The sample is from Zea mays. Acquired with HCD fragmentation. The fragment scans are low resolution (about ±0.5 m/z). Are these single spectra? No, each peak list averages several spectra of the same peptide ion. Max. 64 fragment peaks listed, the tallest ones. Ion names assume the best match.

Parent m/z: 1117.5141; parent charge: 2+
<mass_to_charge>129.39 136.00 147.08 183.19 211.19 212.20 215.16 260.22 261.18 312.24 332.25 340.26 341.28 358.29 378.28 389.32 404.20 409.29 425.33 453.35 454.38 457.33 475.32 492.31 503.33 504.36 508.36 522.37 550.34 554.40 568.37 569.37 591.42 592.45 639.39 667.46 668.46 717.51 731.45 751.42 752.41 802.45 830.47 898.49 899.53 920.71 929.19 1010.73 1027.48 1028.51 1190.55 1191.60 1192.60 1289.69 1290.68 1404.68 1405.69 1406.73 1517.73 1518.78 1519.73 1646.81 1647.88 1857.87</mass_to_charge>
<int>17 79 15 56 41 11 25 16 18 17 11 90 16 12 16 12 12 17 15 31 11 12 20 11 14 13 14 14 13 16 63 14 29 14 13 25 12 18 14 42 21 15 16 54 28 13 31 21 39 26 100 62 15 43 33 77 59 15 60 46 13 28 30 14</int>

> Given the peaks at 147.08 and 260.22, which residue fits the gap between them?
It works out to 113.14, which fits leucine or isoleucine (L/I) (residue mass 113.08).

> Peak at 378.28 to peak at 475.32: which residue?
The spacing of 97.04 matches proline (P), whose residue mass is 97.05.

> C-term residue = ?
Lysine, written K.

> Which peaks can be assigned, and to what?
- imm(Y), 136.00
- y1, 147.08
- b2, 215.16
- y2, 260.22
- b3, 378.28
- y3, 389.32
- b4-H2O, 457.33
- b4, 475.32
- y4, 504.36
- y5, 591.42
- y5 M+1, 592.45
- b6, 717.51
- y6, 751.42
- y6 M+1, 752.41
- a7, 802.45
- b7, 830.47
- y7, 898.49
- y7 M+1, 899.53
- y15(2+), 929.19
- y16(2+), 1010.73
- y8, 1027.48
- y8 M+1, 1028.51
- y9, 1190.55
- y9 M+1, 1191.60
- y10, 1289.69
- y10 M+1, 1290.68
- y11, 1404.68
- y11 M+1, 1405.69
- y12, 1517.73
- y12 M+1, 1518.78
- y13, 1646.81
- y13 M+1, 1647.88

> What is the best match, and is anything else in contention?
VDYPLELDVYEFC[Carbamidomethyl]SDELK
Certainty: 99%
Close rivals: none in contention

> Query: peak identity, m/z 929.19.
m/z 929.19 represents y15(2+), namely the last 15 residues (PLELDVYEFCSDELK), charge 2+.

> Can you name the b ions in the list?
b2, b3, b4, b6 and b7.

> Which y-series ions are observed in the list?
y1, y2, y3, y4, y5, y6, y7, y8, y9, y10, y11, y12, y13, y15 and y16.